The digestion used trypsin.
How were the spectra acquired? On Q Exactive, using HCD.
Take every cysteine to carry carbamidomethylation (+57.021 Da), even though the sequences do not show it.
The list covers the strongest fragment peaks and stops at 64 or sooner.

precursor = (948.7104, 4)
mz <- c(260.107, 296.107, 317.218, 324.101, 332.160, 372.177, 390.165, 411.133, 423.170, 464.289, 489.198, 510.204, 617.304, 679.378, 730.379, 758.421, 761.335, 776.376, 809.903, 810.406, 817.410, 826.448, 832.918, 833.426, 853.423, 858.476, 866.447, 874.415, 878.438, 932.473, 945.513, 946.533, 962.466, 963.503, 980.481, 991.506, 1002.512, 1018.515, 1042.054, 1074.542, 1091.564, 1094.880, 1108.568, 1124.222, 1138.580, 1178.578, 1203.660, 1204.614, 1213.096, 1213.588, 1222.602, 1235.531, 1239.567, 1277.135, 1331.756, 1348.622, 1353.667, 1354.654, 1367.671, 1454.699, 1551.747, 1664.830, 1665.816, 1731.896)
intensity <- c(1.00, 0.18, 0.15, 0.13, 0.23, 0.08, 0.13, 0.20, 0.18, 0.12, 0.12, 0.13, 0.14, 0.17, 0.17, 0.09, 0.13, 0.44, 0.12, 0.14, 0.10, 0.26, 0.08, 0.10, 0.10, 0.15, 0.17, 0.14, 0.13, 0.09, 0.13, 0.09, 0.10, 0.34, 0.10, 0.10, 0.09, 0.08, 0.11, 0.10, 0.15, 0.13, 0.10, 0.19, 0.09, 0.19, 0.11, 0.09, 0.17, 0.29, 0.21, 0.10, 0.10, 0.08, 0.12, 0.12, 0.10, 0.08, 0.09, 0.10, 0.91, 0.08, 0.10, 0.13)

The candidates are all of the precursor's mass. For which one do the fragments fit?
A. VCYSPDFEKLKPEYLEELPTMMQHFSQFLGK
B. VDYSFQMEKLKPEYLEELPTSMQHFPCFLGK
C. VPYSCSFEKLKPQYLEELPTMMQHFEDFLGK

A, i.e. VCYSPDFEKLKPEYLEELPTMMQHFSQFLGK.

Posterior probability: 99%
Explained peaks: 260.11 b2 | 1551.75 y13 | 776.38 y13++ | 963.50 y8 | 1213.59 y20++ isotope | 826.45 y7 | 1222.60 y10 | 411.13 internal-CYS | 423.17 b3 | 296.11 internal-CY-CO | 1213.10 y20++ | 730.38 internal-PDFEKL | 679.38 y6 | 317.22 y3 | 1091.56 y9 | 1094.88 y27+++ | 761.34 internal-PEYLEE | 390.17 internal-PEY | 510.20 b4 | 324.10 internal-CY | 489.20 internal-PDFE | 464.29 y4 | 833.43 y14++ isotope | 1454.70 y12 | 1239.57 b10 | 1074.54 y9-NH3 | 1367.67 b11 | 832.92 y14++ | 1664.83 y14 | 1018.52 y17++ | 372.18 internal-LEE | 1277.14 y21++